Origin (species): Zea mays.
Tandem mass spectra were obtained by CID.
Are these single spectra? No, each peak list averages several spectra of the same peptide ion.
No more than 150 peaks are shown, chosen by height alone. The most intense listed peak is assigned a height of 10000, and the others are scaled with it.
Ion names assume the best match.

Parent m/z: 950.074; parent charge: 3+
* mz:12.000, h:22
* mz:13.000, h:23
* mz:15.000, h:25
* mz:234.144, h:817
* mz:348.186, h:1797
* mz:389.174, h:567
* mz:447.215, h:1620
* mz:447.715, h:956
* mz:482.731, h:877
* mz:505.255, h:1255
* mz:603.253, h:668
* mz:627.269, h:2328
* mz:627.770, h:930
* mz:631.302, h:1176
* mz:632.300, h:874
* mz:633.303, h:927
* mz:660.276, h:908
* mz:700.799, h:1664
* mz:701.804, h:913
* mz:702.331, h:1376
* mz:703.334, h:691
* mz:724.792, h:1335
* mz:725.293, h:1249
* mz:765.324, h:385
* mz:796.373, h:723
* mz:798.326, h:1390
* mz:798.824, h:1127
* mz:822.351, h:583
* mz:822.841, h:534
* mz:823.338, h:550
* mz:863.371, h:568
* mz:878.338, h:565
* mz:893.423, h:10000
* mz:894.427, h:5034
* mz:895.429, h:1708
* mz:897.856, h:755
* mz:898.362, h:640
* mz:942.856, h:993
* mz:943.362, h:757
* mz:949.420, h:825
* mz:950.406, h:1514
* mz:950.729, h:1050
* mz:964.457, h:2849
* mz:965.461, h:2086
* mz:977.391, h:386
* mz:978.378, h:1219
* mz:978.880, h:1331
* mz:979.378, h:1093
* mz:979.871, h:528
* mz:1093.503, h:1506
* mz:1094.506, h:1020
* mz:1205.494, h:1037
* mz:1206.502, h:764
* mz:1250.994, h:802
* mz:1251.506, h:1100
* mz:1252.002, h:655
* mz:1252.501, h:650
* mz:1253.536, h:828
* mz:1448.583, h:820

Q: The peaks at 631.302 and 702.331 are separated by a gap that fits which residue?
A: For a gap of 71.029, the match is alanine (A), with residue mass 71.037.

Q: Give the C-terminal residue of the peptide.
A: That is lysine (K).

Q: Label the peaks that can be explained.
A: 234.144 (y2 +SK), 505.255 (y5 +DGV), 633.303 (y6 +Q), 796.373 (y7 +Y), 893.423 (y8 +P), 447.215 (y8++), 964.457 (y9 +A), 482.731 (y9++), 1093.503 (y10 +E), 1253.536 (y11 +C(cam)), 627.269 (y11++), 700.799 (y12++ +F), 765.324 (y13++ +E), 822.351 (y15++ +GG), 1250.994 (y23++), 348.186 (b3 +TVF), 631.302 (b6 +PGE), 702.331 (b7 +A), 977.391 (b9 +C(cam)D), 1205.494 (b11 +DL), 1448.583 (b14 +GGE), 389.174 (internal PYQ), 447.715 (y8++ 13C), 627.770 (y11++ 13C), 632.300 (b6 13C), 703.334 (b7 13C), 822.841 (y15++ 13C), 823.338 (y15++ 13C2), 894.427 (y8 13C), 895.429 (y8 13C2), 965.461 (y9 13C), 1094.506 (y10 13C), 1206.502 (b11 13C), 1251.506 (y23++ 13C), 1252.002 (y23++ 13C2), 1252.501 (y23++ 13C3)

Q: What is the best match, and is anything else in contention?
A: TVFPGEAC(cam)DDLGGEFC(cam)EAPYQDGVSK
Match confidence: secure, 99%
Other possibilities: none close